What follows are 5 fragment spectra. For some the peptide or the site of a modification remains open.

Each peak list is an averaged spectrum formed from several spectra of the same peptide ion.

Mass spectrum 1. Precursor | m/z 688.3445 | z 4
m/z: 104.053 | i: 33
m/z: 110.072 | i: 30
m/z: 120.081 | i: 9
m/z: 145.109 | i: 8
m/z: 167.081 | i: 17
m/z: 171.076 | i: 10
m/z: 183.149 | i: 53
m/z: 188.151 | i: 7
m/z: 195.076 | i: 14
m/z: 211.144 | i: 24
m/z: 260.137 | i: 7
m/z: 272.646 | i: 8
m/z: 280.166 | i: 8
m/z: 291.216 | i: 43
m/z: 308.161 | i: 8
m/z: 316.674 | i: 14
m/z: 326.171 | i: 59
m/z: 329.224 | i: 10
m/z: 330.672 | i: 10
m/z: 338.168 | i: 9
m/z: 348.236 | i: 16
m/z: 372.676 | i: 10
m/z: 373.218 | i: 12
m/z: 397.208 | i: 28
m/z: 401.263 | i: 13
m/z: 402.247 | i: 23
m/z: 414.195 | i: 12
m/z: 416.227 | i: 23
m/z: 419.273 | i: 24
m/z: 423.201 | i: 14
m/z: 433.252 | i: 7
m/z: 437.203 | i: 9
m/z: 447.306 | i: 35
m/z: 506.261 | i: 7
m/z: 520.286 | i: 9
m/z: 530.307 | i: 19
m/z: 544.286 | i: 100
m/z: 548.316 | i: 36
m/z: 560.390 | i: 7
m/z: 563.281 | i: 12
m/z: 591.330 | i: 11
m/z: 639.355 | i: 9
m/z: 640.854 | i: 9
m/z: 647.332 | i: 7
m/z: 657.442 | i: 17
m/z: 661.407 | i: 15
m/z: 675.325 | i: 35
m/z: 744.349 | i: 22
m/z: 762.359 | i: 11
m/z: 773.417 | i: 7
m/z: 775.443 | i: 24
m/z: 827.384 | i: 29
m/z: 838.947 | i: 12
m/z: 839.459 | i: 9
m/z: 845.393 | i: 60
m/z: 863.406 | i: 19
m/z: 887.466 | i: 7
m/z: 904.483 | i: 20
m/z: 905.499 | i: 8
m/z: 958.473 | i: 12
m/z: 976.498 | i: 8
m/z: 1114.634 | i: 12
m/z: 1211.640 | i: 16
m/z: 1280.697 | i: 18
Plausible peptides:
1. (+144.10)-AAEQMSTLPIDAPS(+79.97)PLENLEQK(+144.10) (0.99)
Modified residues: an iTRAQ 4-plex tag on the N-terminus, phosphorylation on S14 and an iTRAQ 4-plex tag on K22
Share of listed intensity explained: 67%
Bonds covered: 13 of 21
Fragment ions: 291.22 -> y1 +K(+144.10) | 419.27 -> y2 +Q | 548.32 -> y3 +E | 661.41 -> y4 +L | 775.44 -> y5 +N | 904.48 -> y6 +E | 1114.63 -> y8 +PL | 416.23 -> b3 +(+144.10)-AAE | 544.29 -> b4 +Q | 675.33 -> b5 +M | 762.36 -> b6 +S | 863.41 -> b7 +T | 976.50 -> b8 +L | 401.26 -> y2-H2O | 402.25 -> y2-NH3 | 530.31 -> y3-H2O | 887.47 -> y6-NH3 | 1280.70 -> y10-H3PO4 | 640.85 -> y10-H3PO4++ | 838.95 -> y14-H3PO4++ | 744.35 -> b6-H2O | 845.39 -> b7-H2O | 958.47 -> b8-H2O | 188.15 -> a1 | 647.33 -> a5 | 183.15 -> internal-LP-CO | 211.14 -> internal-LP | 326.17 -> internal-PID | 397.21 -> internal-PIDA | 104.05 -> Imm-M | 145.11 -> whole tag | 839.46 -> y14-H3PO4++ isotope | 905.50 -> y6 isotope

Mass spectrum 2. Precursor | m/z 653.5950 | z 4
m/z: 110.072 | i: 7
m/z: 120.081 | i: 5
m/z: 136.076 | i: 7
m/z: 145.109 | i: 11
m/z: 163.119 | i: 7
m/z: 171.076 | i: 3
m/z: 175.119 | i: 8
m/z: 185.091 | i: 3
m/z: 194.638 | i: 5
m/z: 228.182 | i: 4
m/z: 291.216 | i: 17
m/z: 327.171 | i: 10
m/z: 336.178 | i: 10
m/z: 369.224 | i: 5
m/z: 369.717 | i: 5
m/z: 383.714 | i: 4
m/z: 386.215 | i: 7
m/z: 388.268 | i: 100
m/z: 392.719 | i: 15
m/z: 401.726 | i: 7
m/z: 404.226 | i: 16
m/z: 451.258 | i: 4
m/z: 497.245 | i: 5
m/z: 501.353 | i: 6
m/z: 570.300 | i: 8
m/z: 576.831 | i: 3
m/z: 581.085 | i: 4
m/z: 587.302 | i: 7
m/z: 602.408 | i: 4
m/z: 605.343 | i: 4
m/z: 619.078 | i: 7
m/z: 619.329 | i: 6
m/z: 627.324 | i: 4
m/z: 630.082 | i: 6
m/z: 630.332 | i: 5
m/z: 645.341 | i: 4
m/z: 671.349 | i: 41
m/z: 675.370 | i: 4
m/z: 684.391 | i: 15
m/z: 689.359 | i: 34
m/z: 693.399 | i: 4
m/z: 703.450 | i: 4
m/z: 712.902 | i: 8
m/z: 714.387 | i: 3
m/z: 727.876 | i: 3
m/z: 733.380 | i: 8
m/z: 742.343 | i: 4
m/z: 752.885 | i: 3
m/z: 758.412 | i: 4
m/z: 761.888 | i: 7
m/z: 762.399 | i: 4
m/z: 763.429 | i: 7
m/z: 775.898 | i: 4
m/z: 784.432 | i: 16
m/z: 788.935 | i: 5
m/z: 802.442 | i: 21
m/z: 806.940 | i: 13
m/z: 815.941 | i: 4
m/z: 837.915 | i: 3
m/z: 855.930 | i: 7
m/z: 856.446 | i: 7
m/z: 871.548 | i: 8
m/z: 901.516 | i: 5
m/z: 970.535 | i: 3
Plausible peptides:
1. (+144.10)-ATSPSTLVSTGPSSRS(+79.97)PATTLPK(+144.10) (0.65)
2. (+144.10)-ATSPSTLVSTGPS(+79.97)SRSPATTLPK(+144.10) (0.15)
3. (+144.10)-ATSPSTLVSTGPSS(+79.97)RSPATTLPK(+144.10) (0.15)
The site of the modification is ambiguous.
Fragment ions (best match): 291.22 -> y1 +K(+144.10) | 388.27 -> y2 +P | 194.64 -> y2++ | 501.35 -> y3 +L | 703.45 -> y5 +TT | 871.55 -> y7 +PA | 733.38 -> y12++ | 761.89 -> y13++ +G | 855.93 -> y15++ +ST | 404.23 -> b3 +(+144.10)-ATS | 689.36 -> b6 +PST | 802.44 -> b7 +L | 901.52 -> b8 +V | 684.39 -> y12-H3PO4++ | 712.90 -> y13-H3PO4++ | 752.89 -> y13-H2O++ | 763.43 -> y14-H3PO4++ | 806.94 -> y15-H3PO4++ | 386.22 -> b3-H2O | 570.30 -> b5-H2O | 671.35 -> b6-H2O | 784.43 -> b7-H2O | 970.54 -> b9-H2O | 185.09 -> internal-SP | 145.11 -> whole tag | 762.40 -> y13++ isotope | 856.45 -> y15++ isotope

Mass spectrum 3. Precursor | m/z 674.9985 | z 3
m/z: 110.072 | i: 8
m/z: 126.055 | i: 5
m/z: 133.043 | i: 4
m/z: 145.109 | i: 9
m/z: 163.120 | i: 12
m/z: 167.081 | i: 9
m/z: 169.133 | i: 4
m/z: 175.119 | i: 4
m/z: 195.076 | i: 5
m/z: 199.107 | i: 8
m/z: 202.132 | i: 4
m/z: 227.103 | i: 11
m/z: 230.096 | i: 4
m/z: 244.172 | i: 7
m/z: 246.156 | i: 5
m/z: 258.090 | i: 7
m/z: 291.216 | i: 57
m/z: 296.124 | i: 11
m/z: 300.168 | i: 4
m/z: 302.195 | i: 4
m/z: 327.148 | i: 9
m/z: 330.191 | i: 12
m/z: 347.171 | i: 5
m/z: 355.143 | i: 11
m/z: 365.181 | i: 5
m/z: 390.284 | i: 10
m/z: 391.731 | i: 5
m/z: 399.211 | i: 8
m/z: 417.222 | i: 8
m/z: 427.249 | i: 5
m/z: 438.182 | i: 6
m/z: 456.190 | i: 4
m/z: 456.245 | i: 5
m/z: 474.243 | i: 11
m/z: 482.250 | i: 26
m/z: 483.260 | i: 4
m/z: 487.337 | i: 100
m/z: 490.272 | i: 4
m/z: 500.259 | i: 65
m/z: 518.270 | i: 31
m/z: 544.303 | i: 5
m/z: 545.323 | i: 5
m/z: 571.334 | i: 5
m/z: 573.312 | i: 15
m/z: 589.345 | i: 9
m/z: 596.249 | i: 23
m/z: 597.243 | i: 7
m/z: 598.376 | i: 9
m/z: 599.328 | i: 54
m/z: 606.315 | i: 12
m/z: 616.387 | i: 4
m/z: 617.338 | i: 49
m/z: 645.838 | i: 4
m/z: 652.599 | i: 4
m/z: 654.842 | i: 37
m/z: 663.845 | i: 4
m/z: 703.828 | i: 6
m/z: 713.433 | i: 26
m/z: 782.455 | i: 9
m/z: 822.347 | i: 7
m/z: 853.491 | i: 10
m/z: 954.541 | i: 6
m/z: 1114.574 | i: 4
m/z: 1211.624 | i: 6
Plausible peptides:
1. (+144.10)-GQSTVPPC(+57.02)TAS(+79.97)PEPVK(+144.10) (0.99)
Modified residues: an iTRAQ 4-plex tag on the N-terminus, carbamidomethylation on C8, phosphorylation on S11 and an iTRAQ 4-plex tag on K16
Share of listed intensity explained: 74%
Bonds covered: 9 of 15
Fragment ions: 291.22 -> y1 +K(+144.10) | 390.28 -> y2 +V | 487.34 -> y3 +P | 244.17 -> y3++ | 713.43 -> y5 +PE | 703.83 -> y11++ | 202.13 -> b1 +(+144.10)-G | 330.19 -> b2 +Q | 417.22 -> b3 +S | 518.27 -> b4 +T | 617.34 -> b5 +V | 598.38 -> y4-H2O | 782.46 -> y6-H3PO4 | 391.73 -> y6-H3PO4++ | 853.49 -> y7-H3PO4 | 427.25 -> y7-H3PO4++ | 954.54 -> y8-H3PO4 | 1114.57 -> y9-H3PO4 | 1211.62 -> y10-H3PO4 | 606.32 -> y10-H3PO4++ | 654.84 -> y11-H3PO4++ | 399.21 -> b3-H2O | 500.26 -> b4-H2O | 599.33 -> b5-H2O | 302.20 -> a2 | 490.27 -> a4 | 589.35 -> a5 | 199.11 -> internal-PE-CO | 227.10 -> internal-PE | 230.10 -> internal-PC(+57.02)-CO | 258.09 -> internal-PC(+57.02) | 355.14 -> internal-PPC(+57.02) | 456.19 -> internal-PPC(+57.02)T | 133.04 -> Imm-C(cam) | 145.11 -> whole tag

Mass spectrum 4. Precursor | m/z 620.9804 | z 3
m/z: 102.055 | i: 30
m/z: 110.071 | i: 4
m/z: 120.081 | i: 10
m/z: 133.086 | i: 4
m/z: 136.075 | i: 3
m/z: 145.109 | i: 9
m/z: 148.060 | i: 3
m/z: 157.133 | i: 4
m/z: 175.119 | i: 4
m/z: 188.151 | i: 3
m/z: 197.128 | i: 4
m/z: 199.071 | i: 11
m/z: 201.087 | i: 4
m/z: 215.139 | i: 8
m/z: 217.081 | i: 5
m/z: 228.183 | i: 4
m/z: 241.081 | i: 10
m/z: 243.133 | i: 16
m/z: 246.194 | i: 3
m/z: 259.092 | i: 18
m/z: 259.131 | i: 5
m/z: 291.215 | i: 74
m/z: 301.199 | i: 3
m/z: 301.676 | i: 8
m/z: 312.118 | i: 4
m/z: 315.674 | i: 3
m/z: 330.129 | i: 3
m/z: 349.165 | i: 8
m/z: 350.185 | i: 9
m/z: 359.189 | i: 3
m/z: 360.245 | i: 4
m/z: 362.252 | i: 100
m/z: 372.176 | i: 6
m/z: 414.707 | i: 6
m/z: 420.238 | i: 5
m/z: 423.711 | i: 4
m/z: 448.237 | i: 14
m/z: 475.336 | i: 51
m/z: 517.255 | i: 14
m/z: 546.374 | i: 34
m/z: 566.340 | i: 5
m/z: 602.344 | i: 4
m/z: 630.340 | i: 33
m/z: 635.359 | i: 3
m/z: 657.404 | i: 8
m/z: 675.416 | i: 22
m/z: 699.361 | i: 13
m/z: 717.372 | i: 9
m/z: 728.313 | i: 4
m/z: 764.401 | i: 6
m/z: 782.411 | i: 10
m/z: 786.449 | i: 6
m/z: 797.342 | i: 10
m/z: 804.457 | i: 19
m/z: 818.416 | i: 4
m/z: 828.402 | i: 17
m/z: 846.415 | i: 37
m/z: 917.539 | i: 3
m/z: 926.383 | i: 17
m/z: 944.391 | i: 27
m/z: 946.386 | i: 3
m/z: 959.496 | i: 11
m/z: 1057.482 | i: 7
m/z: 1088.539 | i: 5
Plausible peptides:
1. (+144.10)-GM(+15.99)VS(+79.97)LSEIEEALAK(+144.10) (0.99)
Modified residues: an iTRAQ 4-plex tag on the N-terminus, oxidation on M2, phosphorylation on S4 and an iTRAQ 4-plex tag on K14
Share of listed intensity explained: 80%
Bonds covered: 10 of 13
Fragment ions: 291.22 -> y1 +K(+144.10) | 362.25 -> y2 +A | 475.34 -> y3 +L | 546.37 -> y4 +A | 675.42 -> y5 +E | 804.46 -> y6 +E | 917.54 -> y7 +I | 349.17 -> b2 +(+144.10)-GM(+15.99) | 448.24 -> b3 +V | 728.31 -> b5 +S(+79.97)L | 944.39 -> b7 +SE | 1057.48 -> b8 +I | 657.40 -> y5-H2O | 786.45 -> y6-H2O | 517.26 -> b4-H3PO4 | 630.34 -> b5-H3PO4 | 717.37 -> b6-H3PO4 | 797.34 -> b6-H2O | 846.42 -> b7-H3PO4 | 926.38 -> b7-H2O | 959.50 -> b8-H3PO4 | 1088.54 -> b9-H3PO4 | 420.24 -> a3 | 199.07 -> internal-SE-H2O | 201.09 -> internal-EA | 215.14 -> internal-EI-CO | 217.08 -> internal-SE | 241.08 -> internal-EE-H2O | 243.13 -> internal-EI | 259.09 -> internal-EE | 312.12 -> internal-EEA-H2O | 330.13 -> internal-EEA | 372.18 -> internal-EIE | 102.06 -> Imm-E | 145.11 -> whole tag

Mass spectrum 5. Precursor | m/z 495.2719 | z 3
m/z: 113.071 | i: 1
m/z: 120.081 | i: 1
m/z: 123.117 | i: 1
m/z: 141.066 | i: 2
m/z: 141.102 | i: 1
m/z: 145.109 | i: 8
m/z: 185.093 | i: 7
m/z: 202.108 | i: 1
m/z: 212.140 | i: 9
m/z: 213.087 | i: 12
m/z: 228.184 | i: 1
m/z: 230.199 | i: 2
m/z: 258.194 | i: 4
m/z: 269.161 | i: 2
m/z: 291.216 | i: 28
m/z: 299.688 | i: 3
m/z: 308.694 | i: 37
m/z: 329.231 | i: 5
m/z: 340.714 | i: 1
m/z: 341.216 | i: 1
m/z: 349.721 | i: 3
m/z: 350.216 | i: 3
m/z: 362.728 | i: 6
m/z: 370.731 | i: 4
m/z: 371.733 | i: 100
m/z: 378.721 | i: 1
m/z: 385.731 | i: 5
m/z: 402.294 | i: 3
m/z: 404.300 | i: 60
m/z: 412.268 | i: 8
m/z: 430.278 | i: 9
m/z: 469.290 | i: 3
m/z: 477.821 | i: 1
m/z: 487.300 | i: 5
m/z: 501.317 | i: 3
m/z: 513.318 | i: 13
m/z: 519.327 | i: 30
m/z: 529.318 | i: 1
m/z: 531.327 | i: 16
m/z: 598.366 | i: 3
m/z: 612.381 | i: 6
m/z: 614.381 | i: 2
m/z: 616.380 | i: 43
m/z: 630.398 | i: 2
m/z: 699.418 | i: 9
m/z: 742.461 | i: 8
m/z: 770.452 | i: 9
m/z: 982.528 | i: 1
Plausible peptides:
1. (+144.10)-LATTVS(+79.97)APDLK(+144.10) (0.99)
Modified residues: an iTRAQ 4-plex tag on the N-terminus, phosphorylation on S6 and an iTRAQ 4-plex tag on K11
Share of listed intensity explained: 66%
Bonds covered: 9 of 10
Fragment ions: 291.22 -> y1 +K(+144.10) | 404.30 -> y2 +L | 519.33 -> y3 +D | 616.38 -> y4 +P | 308.69 -> y4++ | 258.19 -> b1 +(+144.10)-L | 329.23 -> b2 +A | 430.28 -> b3 +T | 531.33 -> b4 +T | 630.40 -> b5 +V | 501.32 -> y3-H2O | 598.37 -> y4-H2O | 299.69 -> y4-H2O++ | 378.72 -> y6-H3PO4++ | 412.27 -> b3-H2O | 513.32 -> b4-H2O | 612.38 -> b5-H2O | 699.42 -> b6-H3PO4 | 770.45 -> b7-H3PO4 | 982.53 -> b9-H3PO4 | 230.20 -> a1 | 185.09 -> internal-PD-CO | 213.09 -> internal-PD | 145.11 -> whole tag

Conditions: This one is from Mus musculus. Precursor fragmentation: HCD.